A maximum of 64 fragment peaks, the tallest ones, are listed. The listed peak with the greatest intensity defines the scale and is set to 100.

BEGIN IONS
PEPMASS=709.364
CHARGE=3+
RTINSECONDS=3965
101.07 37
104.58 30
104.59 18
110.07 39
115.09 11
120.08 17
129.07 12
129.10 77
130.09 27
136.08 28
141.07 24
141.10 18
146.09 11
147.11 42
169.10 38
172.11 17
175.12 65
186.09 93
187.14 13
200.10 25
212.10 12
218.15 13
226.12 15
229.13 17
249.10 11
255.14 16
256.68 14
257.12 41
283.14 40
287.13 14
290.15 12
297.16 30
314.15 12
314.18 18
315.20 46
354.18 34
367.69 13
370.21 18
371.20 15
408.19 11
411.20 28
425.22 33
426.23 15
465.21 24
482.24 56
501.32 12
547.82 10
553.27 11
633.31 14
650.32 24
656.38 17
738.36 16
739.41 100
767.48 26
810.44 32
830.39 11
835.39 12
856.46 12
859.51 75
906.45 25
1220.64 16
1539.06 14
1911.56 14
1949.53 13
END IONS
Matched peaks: 101.07 imm. Q, 129.10 y1-18, 130.09 y1-17, 147.11 y1, 186.09 b3, 200.10 GAA internal, 218.15 y2, 226.12 PAG internal, 229.13 a4, 257.12 b4, 283.14 PGQ internal, 297.16 QPA internal, 314.15 GQQ internal, 315.20 y3, 354.18 b5, 370.21 y7^2+, 411.20 GQQP internal, 425.22 b6, 426.23 y4-17, 482.24 b7, 738.36 b9, 739.41 y7, 810.44 y8, 835.39 b10, 906.45 b11, 1220.64 y12
First choice: GGAAPAGQQPAPGQQAPAQQPAK
Certainty: secure, 99%
Mods: none
Elemental formula: C90H144N30O30
Monoisotopic mass: 2125.0665 Da
Share of listed intensity explained: 55%
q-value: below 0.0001
Protein's organism: Bordetella bronchiseptica
Residues whose order the peaks leave open: G1-A3, P12-Q15, P17-Q20

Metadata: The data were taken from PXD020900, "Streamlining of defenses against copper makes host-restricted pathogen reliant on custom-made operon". Derived from Bordetella bronchiseptica. The sample: material: cells; medium: Stainer-Scholte medium. Proteolytic enzyme: trypsin. Instrument of acquisition: Q Exactive.